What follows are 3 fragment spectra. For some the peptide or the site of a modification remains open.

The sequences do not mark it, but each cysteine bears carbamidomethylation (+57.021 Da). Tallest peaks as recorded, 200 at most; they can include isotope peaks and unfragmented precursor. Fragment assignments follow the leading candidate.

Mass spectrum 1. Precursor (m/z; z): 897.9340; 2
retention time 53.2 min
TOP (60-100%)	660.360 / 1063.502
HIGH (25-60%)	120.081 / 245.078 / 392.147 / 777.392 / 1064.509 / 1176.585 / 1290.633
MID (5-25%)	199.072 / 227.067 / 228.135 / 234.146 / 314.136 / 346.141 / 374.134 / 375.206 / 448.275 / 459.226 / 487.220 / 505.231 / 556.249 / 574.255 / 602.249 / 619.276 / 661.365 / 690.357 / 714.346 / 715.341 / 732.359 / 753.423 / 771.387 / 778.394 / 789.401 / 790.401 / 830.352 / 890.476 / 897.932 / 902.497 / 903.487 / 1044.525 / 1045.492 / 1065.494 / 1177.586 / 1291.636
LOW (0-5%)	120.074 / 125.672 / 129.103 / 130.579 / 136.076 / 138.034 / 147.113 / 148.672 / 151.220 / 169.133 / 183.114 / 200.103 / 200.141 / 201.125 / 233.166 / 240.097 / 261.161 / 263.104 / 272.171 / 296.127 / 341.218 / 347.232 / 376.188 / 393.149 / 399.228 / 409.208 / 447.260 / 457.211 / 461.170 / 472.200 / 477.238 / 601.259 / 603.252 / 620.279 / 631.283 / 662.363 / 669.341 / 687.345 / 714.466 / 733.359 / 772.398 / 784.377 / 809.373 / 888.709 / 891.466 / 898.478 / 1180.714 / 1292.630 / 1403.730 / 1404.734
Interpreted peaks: 120.081 [immonium F] | 129.103 [y1-H2O] | 147.113 [y1] | 183.114 [internal IS-H2O] | 200.141 [internal LN-CO] | 201.125 [internal IS] | 227.067 [b2-H2O] | 228.135 [internal LN] | 233.166 [internal FL-CO] | 234.146 [y2] | 245.078 [b2] | 261.161 [internal FL] | 263.104 [internal DF] | 296.127 [internal PDT-H2O] | 314.136 [internal PDT] | 341.218 [internal LNI] | 347.232 [y3] | 374.134 [b3-H2O] | 375.206 [internal FLN] | 376.188 [internal DFL] | 392.147 [b3] | 393.149 [b3 isotope] | 448.275 [y4] | 477.238 [a4] | 487.220 [b4-H2O] | 505.231 [b4] | 601.259 [b5-H2O] | 602.249 [b5-NH3] | 603.252 [b5-NH3 isotope] | 619.276 [b5] | 620.279 [b5 isotope] | 660.360 [y6] | 661.365 [y6 isotope] | 662.363 [y6 2nd isotope] | 714.346 [b6-H2O] | 732.359 [b6] | 733.359 [b6 isotope] | 771.387 [y7-H2O] | 789.401 [y7] | 790.401 [y7 isotope] | 1045.492 [y9-NH3]
Call: EDFLNICIEPDTISK selected as M+1
Confidence: 0.65
Runners-up: EDFLN[Deamidated]ICIEPDTISK - 0.20
The 1 Da shift has two readings: isotope or deamidation.

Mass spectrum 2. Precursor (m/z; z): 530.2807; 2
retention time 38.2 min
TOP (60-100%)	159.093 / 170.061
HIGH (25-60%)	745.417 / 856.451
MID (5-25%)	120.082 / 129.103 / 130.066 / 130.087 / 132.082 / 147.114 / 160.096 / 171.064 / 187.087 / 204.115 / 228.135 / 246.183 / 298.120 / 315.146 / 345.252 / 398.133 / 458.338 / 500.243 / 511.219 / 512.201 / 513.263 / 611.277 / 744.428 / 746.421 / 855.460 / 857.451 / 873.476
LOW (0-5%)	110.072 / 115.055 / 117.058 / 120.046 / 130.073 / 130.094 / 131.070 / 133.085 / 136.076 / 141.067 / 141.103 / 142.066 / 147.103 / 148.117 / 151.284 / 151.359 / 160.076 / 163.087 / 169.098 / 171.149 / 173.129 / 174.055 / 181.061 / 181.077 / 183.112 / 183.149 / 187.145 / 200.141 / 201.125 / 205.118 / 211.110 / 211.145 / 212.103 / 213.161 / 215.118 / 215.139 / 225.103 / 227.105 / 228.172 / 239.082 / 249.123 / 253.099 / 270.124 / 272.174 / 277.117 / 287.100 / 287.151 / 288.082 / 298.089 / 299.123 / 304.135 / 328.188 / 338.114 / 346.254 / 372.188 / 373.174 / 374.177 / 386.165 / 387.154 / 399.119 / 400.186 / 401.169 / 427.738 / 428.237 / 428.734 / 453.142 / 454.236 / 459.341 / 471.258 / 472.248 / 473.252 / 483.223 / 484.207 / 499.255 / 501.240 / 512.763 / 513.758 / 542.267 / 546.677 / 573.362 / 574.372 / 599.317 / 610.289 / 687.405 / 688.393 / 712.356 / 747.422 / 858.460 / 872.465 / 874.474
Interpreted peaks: 129.103 [y1-H2O] | 130.087 [y1-NH3] | 147.114 [y1] | 148.117 [y1 isotope] | 159.093 [immonium W] | 160.096 [immonium W isotope] | 213.161 [internal IV] | 228.172 [y2-H2O] | 246.183 [y2] | 287.151 [a2] | 288.082 [internal GN[Deamidated]D] | 298.120 [b2-NH3] | 299.123 [b2-NH3 isotope] | 315.146 [b2] | 328.188 [internal DIV] | 345.252 [y3] | 346.254 [y3 isotope] | 401.169 [internal GN[Deamidated]DI] | 428.237 [y8-H2O 2+] | 458.338 [y4] | 459.341 [y4 isotope] | 573.362 [y5] | 688.393 [y6] | 745.417 [y7] | 746.421 [y7 isotope] | 747.422 [y7 2nd isotope] | 855.460 [y8-H2O] | 856.451 [y8-NH3] | 857.451 [y8-NH3 isotope] | 858.460 [y8-NH3 2nd isotope] | 873.476 [y8] | 874.474 [y8 isotope]
Call: WQGN[Deamidated]DIVVK
Confidence: 0.99
Runners-up: nothing close

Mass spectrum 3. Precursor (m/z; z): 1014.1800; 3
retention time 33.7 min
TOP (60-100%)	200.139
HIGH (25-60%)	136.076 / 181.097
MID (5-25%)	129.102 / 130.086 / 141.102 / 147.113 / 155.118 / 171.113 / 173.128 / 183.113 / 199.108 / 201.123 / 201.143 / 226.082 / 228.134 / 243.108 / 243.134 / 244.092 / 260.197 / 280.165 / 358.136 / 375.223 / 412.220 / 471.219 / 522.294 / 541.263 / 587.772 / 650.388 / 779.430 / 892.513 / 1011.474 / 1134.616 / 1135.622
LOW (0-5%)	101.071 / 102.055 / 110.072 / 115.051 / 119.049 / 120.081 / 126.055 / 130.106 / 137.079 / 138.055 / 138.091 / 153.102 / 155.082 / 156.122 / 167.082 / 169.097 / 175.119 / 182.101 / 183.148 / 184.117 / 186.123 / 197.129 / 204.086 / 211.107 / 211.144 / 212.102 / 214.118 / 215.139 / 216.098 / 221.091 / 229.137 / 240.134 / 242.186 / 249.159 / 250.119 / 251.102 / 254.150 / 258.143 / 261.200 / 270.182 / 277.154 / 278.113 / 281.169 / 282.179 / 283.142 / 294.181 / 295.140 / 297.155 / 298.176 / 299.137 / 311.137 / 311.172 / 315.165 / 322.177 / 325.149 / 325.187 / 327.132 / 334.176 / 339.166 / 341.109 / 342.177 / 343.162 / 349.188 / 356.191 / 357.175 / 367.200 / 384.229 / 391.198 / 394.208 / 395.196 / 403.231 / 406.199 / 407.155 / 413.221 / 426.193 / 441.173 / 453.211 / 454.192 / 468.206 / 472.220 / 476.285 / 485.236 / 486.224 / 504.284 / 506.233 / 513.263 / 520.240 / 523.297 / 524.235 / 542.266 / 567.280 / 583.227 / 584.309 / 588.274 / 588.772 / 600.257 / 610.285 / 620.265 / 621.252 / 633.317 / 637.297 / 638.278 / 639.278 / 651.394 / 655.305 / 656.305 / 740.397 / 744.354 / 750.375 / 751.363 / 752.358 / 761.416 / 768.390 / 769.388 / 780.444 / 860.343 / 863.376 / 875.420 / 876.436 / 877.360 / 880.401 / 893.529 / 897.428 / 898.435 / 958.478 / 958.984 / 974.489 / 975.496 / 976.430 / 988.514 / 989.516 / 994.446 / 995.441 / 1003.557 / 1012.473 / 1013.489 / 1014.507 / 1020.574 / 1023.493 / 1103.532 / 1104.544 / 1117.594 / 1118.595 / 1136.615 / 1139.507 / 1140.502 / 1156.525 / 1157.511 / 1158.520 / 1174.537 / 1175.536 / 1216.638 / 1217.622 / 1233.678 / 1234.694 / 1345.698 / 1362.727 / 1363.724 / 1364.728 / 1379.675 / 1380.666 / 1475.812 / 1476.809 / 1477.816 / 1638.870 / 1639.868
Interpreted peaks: 101.071 [immonium Q] | 102.055 [immonium E] | 120.081 [immonium F] | 129.102 [y1-H2O] | 130.086 [y1-NH3] | 130.106 [y1-H2O isotope] | 136.076 [immonium Y] | 137.079 [immonium Y isotope] | 147.113 [y1] | 171.113 [internal PT-CO] | 173.128 [internal TV-CO] | 181.097 [internal PT-H2O] | 182.101 [internal PT-H2O isotope] | 183.113 [internal TV-H2O] | 183.148 [internal IP-CO] | 184.117 [internal TV-H2O isotope] | 186.123 [internal VN-CO] | 199.108 [internal PT] | 200.139 [a2] | 201.123 [internal TV] | 201.143 [a2 isotope] | 211.107 [b2-NH3] | 211.144 [internal IP] | 214.118 [internal VN] | 215.139 [internal LE-CO] | 216.098 [internal NE-CO] | 226.082 [internal NE-H2O] | 228.134 [b2] | 229.137 [b2 isotope] | 240.134 [internal EK-H2O] | 242.186 [y2-H2O] | 243.108 [internal NQ] | 243.134 [internal LE] | 244.092 [internal NE] | 249.159 [internal YL-CO] | 250.119 [internal NY-CO] | 258.143 [internal EK] | 260.197 [y2] | 261.200 [y2 isotope] | 277.154 [internal YL] | 278.113 [internal NY] | 280.165 [internal PTV-H2O] | 281.169 [internal PTV-H2O isotope] | 297.155 [internal TVN-H2O] | 298.176 [internal PTV] | 299.137 [internal YY-CO] | 315.165 [internal TVN] | 325.149 [internal VNE-H2O] | 325.187 [b3] | 327.132 [internal YY] | 339.166 [internal ENL-H2O] | 342.177 [internal VNQ] | 343.162 [internal VNE] | 356.191 [internal NQL] | 357.175 [internal ENL] | 358.136 [internal NEN] | 375.223 [y3] | 391.198 [internal KFD] | 406.199 [internal YLE] | 407.155 [internal ENY] | 412.220 [internal PTVN] | 413.221 [internal PTVN isotope] | 471.219 [internal NENL] | 472.220 [internal NENL isotope] | 485.236 [internal NQLE] | 504.284 [y4-H2O] | 520.240 [internal LENY] | 522.294 [y4] | 523.297 [y4 isotope] | 541.263 [internal PTVNE] | 542.266 [internal PTVNE isotope] | 650.388 [y5] | 651.394 [y5 isotope] | 655.305 [internal PTVNEN] | 656.305 [internal PTVNEN isotope] | 740.397 [a7] | 750.375 [b7-H2O] | 751.363 [b7-NH3] | 761.416 [y6-H2O] | 768.390 [b7] | 769.388 [b7 isotope] | 779.430 [y6] | 892.513 [y7] | 1020.574 [y8] | 1117.594 [y9-NH3] | 1118.595 [y9-NH3 isotope] | 1134.616 [y9] | 1135.622 [y9 isotope] | 1136.615 [y9 2nd isotope] | 1233.678 [y10] | 1345.698 [y11-NH3] | 1362.727 [y11] | 1363.724 [y11 isotope] | 1364.728 [y11 2nd isotope] | 1475.812 [y12] | 1476.809 [y12 isotope] | 1477.816 [y12 2nd isotope] | 1638.870 [y13] | 1639.868 [y13 isotope]
Call: NIPTVNENLENYYLEVNQLEKFDIK selected as M+1
Confidence: 0.45
Runners-up: NIPTVNENLEN[Deamidated]YYLEVNQLEKFDIK - 0.20; NIPTVNEN[Deamidated]LENYYLEVNQLEKFDIK - 0.20

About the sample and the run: The sample originates from Homo sapiens. Peptides were produced with trypsin as the protease. How were the ions fragmented? By HCD.